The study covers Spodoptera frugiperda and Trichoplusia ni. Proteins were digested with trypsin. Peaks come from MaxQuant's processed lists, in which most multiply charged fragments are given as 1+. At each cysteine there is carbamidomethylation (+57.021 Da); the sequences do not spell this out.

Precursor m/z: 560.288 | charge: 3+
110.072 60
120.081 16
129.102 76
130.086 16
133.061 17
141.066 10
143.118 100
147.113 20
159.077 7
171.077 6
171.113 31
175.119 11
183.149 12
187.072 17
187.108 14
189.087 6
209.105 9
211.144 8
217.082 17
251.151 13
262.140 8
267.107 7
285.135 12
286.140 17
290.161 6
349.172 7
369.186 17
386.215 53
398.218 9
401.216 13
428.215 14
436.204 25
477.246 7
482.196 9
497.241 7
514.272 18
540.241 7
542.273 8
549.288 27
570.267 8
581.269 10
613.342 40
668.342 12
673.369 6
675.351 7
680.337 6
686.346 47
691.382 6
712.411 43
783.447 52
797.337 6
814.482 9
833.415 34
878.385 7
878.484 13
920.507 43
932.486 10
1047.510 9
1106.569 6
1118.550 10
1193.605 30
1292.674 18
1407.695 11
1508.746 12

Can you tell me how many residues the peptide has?
Its length is 17 residues.

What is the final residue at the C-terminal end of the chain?
R (arginine).

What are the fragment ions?
175.119 (y1) | 386.215 (y4) | 514.272 (y5) | 613.342 (y6) | 712.411 (y7) | 783.447 (y8) | 920.507 (y9) | 1106.569 (y11) | 1193.605 (y12) | 1292.674 (y13) | 1407.695 (y14) | 1508.746 (y15) | 171.113 (b2) | 369.186 (y4-NH3) | 143.118 (a2) | 159.077 (int GE-CO) | 187.072 (int GE) | 187.108 (int VS) | 189.087 (int TD-CO) | 209.105 (int HA) | 217.082 (int TD) | 267.107 (int EH) | 110.072 (H immonium)

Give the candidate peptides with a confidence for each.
{"GLTDVSGEHAVVQPGGR": "very strong, 99%"}

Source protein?
Protein bric-a-brac 1 isoform X1 (LOC118282471, A0A9R0ETH8, Spodoptera frugiperda), residues 129 to 145; it is shared, with other genes numbering 1.